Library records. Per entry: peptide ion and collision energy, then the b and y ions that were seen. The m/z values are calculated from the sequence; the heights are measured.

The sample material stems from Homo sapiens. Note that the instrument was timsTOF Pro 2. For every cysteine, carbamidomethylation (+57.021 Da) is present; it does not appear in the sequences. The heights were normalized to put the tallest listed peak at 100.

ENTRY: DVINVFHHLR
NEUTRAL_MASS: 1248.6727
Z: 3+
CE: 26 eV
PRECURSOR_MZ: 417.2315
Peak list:
288.203 : 91 = y2;
355.198 : 74 = y5^2+;
404.732 : 100 = y6^2+;
425.262 : 43 = y3;
461.754 : 85 = y7^2+;
562.321 : 40 = y4;
709.389 : 43 = y5;
808.458 : 43 = y6;
922.501 : 47 = y7

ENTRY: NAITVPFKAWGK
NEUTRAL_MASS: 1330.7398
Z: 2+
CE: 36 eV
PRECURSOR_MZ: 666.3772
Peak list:
186.087 : 92 = b2;
299.171 : 71 = b3;
390.214 : 53 = y3;
400.219 : 87 = b4;
461.251 : 61 = y4;
499.287 : 78 = b5;
589.346 : 89 = y5;
736.414 : 57 = y6;
833.467 : 100 = y7;
932.535 : 12 = y8;
1033.583 : 76 = y9;
1146.667 : 26 = y10

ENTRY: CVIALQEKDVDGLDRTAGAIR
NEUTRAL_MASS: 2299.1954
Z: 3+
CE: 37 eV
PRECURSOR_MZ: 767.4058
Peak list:
260.106 : 100 = b2;
372.727 : 80 = y7^2+;
373.190 : 73 = b3;
430.241 : 36 = y8^2+;
444.228 : 48 = b4;
515.294 : 78 = y10^2+;
557.312 : 12 = b5;
572.807 : 23 = y11^2+;
622.341 : 72 = y12^2+;
679.855 : 42 = y13^2+;
743.902 : 18 = y14^2+;
744.448 : 15 = y7;
872.453 : 77 = y16^2+;
928.995 : 62 = y17^2+;
964.513 : 49 = y18^2+;
1007.007 : 38 = b19^2+;
1021.055 : 92 = y19^2+;
1057.535 : 67 = b9;
1070.590 : 12 = y20^2+;
1243.675 : 53 = y12;
1271.630 : 12 = b11;
1328.651 : 15 = b12;
1556.762 : 24 = b14

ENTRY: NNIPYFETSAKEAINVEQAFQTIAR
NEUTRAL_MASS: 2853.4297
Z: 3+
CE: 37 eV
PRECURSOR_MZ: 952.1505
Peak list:
229.093 : 24 = b2;
246.156 : 37 = y2;
342.177 : 100 = b3;
359.240 : 42 = y3;
439.230 : 9 = b4;
460.288 : 25 = y4;
467.759 : 45 = y8^2+;
532.280 : 34 = y9^2+;
588.346 : 58 = y5;
733.352 : 18 = b13^2+;
735.415 : 28 = y6;
749.362 : 19 = b6;
789.894 : 23 = b14^2+;
806.452 : 9 = y7;
846.915 : 22 = b15^2+;
878.404 : 19 = b7;
896.449 : 21 = b16^2+;
934.510 : 19 = y8;
938.500 : 8 = y17^2+;
960.971 : 61 = b17^2+;
979.452 : 9 = b8;
989.024 : 9 = y18^2+;
1053.545 : 16 = y19^2+;
1060.518 : 22 = b19^2+;
1063.553 : 33 = y9;
1134.053 : 43 = b20^2+;
1162.621 : 19 = y10;
1198.082 : 26 = b21^2+;
1208.611 : 25 = y21^2+;
1248.606 : 52 = b22^2+;
1257.137 : 95 = y22^2+;
1276.664 : 9 = y11;
1313.679 : 29 = y23^2+;
1340.666 : 16 = b24^2+;
1389.749 : 21 = y12;
1578.780 : 42 = b14